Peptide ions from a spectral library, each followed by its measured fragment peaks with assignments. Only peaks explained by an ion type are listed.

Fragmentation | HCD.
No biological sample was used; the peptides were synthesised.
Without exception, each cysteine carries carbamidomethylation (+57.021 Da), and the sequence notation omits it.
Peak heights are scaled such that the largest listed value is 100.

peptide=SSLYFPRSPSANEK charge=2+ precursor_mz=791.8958
102.055 14 immonium E
120.081 12 immonium F
129.102 46 y1-H2O
130.087 29 y1-NH3
136.076 56 immonium Y
147.076 9 a2
147.113 44 y1
173.129 7 int. SL-CO
175.071 20 b2
186.087 7 int. AN
201.122 10 int. SL
216.097 10 int. NE-CO
244.092 12 int. NE
249.160 11 int. LY-CO
254.161 6 int. PR
258.145 38 y2-H2O
270.145 100 b3-H2O
276.156 13 y2
277.154 9 int. LY
288.156 43 b3
315.131 8 int. ANE
373.174 10 y3-NH3
390.199 19 y3
423.224 9 a4
451.222 9 b4
493.257 13 y9^2+
566.791 9 y10^2+
596.319 6 int. PRSPSA
627.315 7 y6-H2O
645.327 16 y6
732.351 10 y7
910.476 13 a8
938.474 9 b8
968.475 35 y9-NH3
985.506 78 y9
1115.551 20 y10-NH3
1132.575 39 y10
1165.595 25 a11
1193.594 13 b11
1279.643 22 a12
1295.638 27 y11
1307.644 20 b12
1408.691 25 a13
1436.681 7 b13
Estimated confidence: 99%

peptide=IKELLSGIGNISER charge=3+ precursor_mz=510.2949
127.051 2 int. SG-H2O
143.118 9 int. GI-CO
145.061 2 int. SG
171.113 4 int. GI
172.072 8 int. GN
175.119 14 y1
183.113 2 int. LS-H2O
200.140 5 int. NI-CO
201.124 2 int. LS
215.139 2 int. EL-CO
217.082 2 int. SE
228.135 3 int. NI
230.150 2 int. KE-CO
240.134 7 int. KE-H2O
242.186 5 b2
243.134 5 int. EL
252.643 3 y4^2+
258.145 4 int. KE
285.156 3 int. IGN
287.135 2 y2-NH3
301.151 2 y5-NH3^2+
304.162 10 y2
315.167 2 int. NIS
329.662 1 y6-NH3^2+
343.235 2 a3
353.218 3 b3-H2O
356.219 3 int. ELL
362.224 2 b7-H2O^2+
371.229 11 b3
373.183 2 y3-H2O
374.167 4 y3-NH3
391.194 81 y3
394.717 2 y7^2+
456.319 3 a4
484.314 9 b4
504.279 30 y4
569.407 2 a5
597.398 6 b5
601.294 4 y5-NH3
618.321 25 y5
658.316 26 y6-NH3
675.343 100 y6
684.429 3 b6
699.888 2 y13-NH3^2+
708.399 2 y13^2+
713.460 4 a7
723.442 6 b7-H2O
741.452 31 b7
788.428 3 y7
828.423 2 y8-NH3
845.448 5 y8
854.537 4 b8
911.559 3 b9
915.460 2 y9-NH3
932.482 4 y9
1025.600 5 b10
Estimated confidence: 99%